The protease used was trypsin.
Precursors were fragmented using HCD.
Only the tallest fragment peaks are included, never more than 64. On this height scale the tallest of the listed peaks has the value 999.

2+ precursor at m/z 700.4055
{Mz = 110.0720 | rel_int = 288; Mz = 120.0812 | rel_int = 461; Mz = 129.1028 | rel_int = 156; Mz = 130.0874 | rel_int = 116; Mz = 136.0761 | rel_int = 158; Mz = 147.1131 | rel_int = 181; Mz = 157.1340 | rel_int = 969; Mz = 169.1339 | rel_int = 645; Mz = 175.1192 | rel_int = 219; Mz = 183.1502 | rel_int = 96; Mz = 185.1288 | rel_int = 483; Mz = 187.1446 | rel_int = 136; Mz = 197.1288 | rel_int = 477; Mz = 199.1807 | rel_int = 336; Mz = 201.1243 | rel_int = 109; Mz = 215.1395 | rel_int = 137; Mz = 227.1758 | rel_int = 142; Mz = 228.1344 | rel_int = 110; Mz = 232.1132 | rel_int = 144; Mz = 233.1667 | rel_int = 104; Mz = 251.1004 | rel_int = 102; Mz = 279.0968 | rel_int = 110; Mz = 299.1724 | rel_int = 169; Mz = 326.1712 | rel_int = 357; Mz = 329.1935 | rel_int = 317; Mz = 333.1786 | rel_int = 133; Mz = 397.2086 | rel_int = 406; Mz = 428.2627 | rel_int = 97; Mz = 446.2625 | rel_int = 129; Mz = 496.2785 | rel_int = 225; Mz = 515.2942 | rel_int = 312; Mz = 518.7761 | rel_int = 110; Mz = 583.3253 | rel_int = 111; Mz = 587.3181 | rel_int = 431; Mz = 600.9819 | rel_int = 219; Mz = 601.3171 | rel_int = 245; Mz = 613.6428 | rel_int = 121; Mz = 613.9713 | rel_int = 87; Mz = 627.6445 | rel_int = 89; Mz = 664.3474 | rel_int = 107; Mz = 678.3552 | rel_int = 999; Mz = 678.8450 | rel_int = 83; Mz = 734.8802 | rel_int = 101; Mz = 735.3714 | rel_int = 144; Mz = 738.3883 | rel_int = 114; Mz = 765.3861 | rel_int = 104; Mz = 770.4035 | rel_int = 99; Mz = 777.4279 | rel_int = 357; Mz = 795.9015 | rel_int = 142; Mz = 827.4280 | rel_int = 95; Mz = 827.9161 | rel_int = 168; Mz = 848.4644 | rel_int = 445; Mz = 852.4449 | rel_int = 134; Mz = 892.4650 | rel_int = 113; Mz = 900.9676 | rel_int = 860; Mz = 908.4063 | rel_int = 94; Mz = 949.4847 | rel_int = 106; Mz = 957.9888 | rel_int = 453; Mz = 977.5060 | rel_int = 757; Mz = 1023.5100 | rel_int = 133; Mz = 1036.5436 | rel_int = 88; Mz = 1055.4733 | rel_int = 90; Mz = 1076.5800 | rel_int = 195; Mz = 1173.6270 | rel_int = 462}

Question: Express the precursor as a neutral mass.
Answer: By the relation M = (m/z − 1.00728) × 2, M is 1398.796 Da.

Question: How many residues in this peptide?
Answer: 13 amino acid residues.

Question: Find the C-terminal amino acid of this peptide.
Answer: R, that is, arginine.

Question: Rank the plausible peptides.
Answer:
1. LLPVEAVYSVPGR 99%

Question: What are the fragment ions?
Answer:
678.3552,y6
977.5060,y9
1173.6270,y11
848.4644,y8
587.3181,y11++
397.2086,internal-PVEA
777.4279,y7
326.1712,internal-PVE
199.1807,a2
329.1935,y3
515.2942,y5
496.2785,internal-PVEAV
175.1192,y1
1076.5800,y10
136.0761,immonium Y
227.1758,b2
428.2627,y4